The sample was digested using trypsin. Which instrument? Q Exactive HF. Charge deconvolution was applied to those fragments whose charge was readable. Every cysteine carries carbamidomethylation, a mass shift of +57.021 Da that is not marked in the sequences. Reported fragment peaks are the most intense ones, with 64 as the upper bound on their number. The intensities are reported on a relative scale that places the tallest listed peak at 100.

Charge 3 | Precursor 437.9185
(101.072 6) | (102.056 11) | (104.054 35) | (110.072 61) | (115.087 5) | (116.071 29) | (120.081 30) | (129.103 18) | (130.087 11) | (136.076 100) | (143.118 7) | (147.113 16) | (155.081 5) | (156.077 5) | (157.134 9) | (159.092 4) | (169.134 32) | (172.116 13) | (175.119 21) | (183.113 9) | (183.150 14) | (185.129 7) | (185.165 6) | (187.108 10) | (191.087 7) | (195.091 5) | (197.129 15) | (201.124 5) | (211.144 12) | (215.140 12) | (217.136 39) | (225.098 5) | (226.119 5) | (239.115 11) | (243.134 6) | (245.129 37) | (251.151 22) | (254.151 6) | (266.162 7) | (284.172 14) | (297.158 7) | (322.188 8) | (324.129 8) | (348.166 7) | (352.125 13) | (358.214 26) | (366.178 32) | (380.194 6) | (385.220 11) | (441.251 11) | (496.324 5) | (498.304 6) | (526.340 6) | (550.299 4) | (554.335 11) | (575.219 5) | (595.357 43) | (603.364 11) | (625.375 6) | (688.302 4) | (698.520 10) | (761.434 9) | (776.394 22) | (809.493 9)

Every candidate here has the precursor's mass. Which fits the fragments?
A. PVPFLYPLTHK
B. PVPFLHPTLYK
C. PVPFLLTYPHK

Selected: A, PVPFLYPLTHK. Compare the matched b and y ions: 8 for A, 4 for B and 5 for C.

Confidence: 0.99
Fragment assignments: 147.113 [y1]; 284.172 [y2]; 385.220 [y3]; 498.304 [y4]; 595.357 [y5]; 197.129 [b2]; 441.251 [b4]; 554.335 [b5]; 129.103 [y1-18]; 130.087 [y1-17]; 266.162 [y2-18]; 169.134 [a2]; 526.340 [a5]; 358.214 [int PFL]; 110.072 [H immonium]; 120.081 [F immonium]; 136.076 [Y immonium]